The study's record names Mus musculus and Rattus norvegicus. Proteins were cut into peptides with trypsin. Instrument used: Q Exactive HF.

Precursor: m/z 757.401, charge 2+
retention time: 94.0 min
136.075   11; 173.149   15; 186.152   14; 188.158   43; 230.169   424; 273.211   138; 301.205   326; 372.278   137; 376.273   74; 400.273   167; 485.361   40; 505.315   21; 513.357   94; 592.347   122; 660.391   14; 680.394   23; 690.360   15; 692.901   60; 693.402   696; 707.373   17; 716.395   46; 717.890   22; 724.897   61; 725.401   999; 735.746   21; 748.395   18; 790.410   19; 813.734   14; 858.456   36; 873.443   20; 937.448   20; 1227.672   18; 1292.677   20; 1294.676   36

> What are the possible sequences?
(tmt)-AVLM(ox)M(ox)DSEK(tmt) (99%)

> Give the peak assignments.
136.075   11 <none>; 173.149   15 <none>; 186.152   14 <none>; 188.158   43 <none>; 230.169   424 <intact tag>; 273.211   138 <a1>; 301.205   326 <b1>; 372.278   137 <a2>; 376.273   74 <y1>; 400.273   167 <b2>; 485.361   40 <a3>; 505.315   21 <y2>; 513.357   94 <b3>; 592.347   122 <y3>; 660.391   14 <b4>; 680.394   23 <none>; 690.360   15 <none>; 692.901   60 <none>; 693.402   696 <none>; 707.373   17 <y4>; 716.395   46 <none>; 717.890   22 <none>; 724.897   61 <none>; 725.401   999 <precursor-CH4SO^2>; 735.746   21 <none>; 748.395   18 <precursor-H2O^2>; 790.410   19 <y5-CH4SO>; 813.734   14 <none>; 858.456   36 <b6-CH4SO>; 873.443   20 <none>; 937.448   20 <y6-CH4SO>; 1227.672   18 <none>; 1292.677   20 <none>; 1294.676   36 <none>

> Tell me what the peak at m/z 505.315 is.
Peak m/z 505.315 -> y2: the last 2 residues (EK), charge 1+.

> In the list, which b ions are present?
b1, b2, b3 and b4.